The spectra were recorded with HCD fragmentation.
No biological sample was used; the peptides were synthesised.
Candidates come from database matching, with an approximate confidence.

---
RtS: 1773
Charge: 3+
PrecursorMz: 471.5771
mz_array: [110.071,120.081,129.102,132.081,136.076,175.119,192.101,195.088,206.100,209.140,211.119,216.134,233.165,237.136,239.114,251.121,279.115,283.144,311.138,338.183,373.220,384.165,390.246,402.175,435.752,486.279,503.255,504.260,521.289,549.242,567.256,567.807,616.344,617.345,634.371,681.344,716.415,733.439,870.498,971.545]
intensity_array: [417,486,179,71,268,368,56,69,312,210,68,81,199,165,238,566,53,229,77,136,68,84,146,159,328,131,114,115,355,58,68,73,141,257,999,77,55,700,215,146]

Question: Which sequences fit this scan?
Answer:
1. MFYTHVLMSKR (0.99)

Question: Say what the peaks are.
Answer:
  175.12 y1
  390.25 y3
  521.29 y4
  634.37 y5
  733.44 y6
  870.50 y7
  435.75 y7 2+
  971.55 y8
  486.28 y8 2+
  567.81 y9 2+
  279.12 b2
  373.22 y3-NH3
  504.26 y4-NH3
  617.35 y5-NH3
  716.42 y6-NH3
  251.12 a2
  209.14 int. HV-CO
  211.12 int. TH-CO
  216.13 int. SK
  237.14 int. HV
  239.11 int. TH
  283.14 int. FY-CO
  311.14 int. FY
  338.18 int. THV
  384.17 int. YTH-H2O
  402.18 int. YTH
  549.24 int. FYTH
  110.07 imm H
  120.08 imm F
  136.08 imm Y

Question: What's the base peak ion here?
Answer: m/z 634.371 is identified as y5, representing the last 5 residues (LMSKR), charge 1+.

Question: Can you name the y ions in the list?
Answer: y1, y3, y4, y5, y6, y7, y8 and y9.